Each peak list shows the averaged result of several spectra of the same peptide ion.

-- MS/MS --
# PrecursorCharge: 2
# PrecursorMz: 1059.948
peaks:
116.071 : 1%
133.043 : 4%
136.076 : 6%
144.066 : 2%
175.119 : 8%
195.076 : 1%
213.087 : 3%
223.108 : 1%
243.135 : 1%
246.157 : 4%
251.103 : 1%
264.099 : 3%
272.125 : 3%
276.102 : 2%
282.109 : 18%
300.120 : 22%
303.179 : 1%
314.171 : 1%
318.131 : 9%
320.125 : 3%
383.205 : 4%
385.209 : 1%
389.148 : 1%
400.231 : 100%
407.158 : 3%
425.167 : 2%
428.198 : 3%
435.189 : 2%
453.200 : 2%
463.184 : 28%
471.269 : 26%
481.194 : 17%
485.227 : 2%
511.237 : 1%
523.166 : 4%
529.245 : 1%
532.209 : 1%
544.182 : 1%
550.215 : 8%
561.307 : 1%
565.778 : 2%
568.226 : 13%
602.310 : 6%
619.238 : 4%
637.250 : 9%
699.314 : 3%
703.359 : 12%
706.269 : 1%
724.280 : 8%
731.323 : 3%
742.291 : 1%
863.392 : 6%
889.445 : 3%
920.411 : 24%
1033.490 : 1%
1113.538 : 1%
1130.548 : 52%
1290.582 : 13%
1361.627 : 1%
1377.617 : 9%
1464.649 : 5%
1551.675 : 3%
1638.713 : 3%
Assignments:
| m/z | ion |
|---|---|
| 175.119 | y1 |
| 246.157 | y2 |
| 303.179 | y3 |
| 400.231 | y4 |
| 471.269 | y5 |
| 602.310 | y6 |
| 703.359 | y7 |
| 863.392 | y8 |
| 920.411 | y9 |
| 1033.490 | y10 |
| 1130.548 | y11 |
| 565.778 | y11^2+ |
| 1290.582 | y12 |
| 1377.617 | y13 |
| 1464.649 | y14 |
| 1551.675 | y15 |
| 1638.713 | y16 |
| 144.066 | b1 |
| 318.131 | b3 |
| 481.194 | b4 |
| 568.226 | b5 |
| 742.291 | b7 |
| 383.205 | y4-17 |
| 213.087 | b2-18 |
| 300.120 | b3-18 |
| 463.184 | b4-18 |
| 550.215 | b5-18 |
| 637.250 | b6-18 |
| 724.280 | b7-18 |
| 116.071 | a1 |
| 453.200 | a4 |
| 223.108 | SY-28 internal |
| 251.103 | SY internal |
| 425.167 | SSYS internal |
| 428.198 | C(cam)PLG internal |
| 529.245 | PLGC(cam)T internal |
| 133.043 | Imm-C(cam) |
| 136.076 | Imm-Y |
Top candidate: (ac)-TSSYSSSSC(cam)PLGC(cam)TMAPGAR
Conf.: confident
Calculated monoisotopic mass: 2117.8816 Da
Backbone bonds with an ion: 18 of 19
Organism: Homo sapiens
Order not shown by the fragments: none

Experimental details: The sample was prepared from Homo sapiens. These are HCD spectra.